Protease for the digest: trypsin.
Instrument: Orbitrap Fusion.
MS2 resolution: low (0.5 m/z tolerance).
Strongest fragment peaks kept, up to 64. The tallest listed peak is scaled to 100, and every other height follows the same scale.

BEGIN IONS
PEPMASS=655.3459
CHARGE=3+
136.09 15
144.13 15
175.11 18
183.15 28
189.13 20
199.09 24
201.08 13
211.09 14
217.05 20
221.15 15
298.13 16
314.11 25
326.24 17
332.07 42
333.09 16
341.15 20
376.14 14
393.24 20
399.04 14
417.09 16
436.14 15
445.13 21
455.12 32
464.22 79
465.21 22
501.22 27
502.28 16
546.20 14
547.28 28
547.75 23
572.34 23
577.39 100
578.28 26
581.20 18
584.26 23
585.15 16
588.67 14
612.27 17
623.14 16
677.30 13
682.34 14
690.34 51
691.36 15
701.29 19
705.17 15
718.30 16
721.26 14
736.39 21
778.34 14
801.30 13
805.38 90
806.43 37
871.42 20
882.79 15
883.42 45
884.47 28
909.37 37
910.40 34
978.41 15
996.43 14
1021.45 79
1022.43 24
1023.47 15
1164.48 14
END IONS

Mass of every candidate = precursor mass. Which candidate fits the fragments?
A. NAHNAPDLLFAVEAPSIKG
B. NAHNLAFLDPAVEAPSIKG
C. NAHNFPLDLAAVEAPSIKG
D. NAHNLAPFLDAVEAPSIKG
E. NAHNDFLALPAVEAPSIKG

NAHNFPLDLAAVEAPSIKG, option C.

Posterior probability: 99%
Interpreted peaks: 501.22 y5, 572.34 y6, 701.29 y7, 871.42 y9, 436.14 y9^2, 584.26 b5, 341.15 b6^2, 909.37 b8, 455.12 b8^2, 547.28 b10^2, 1164.48 b11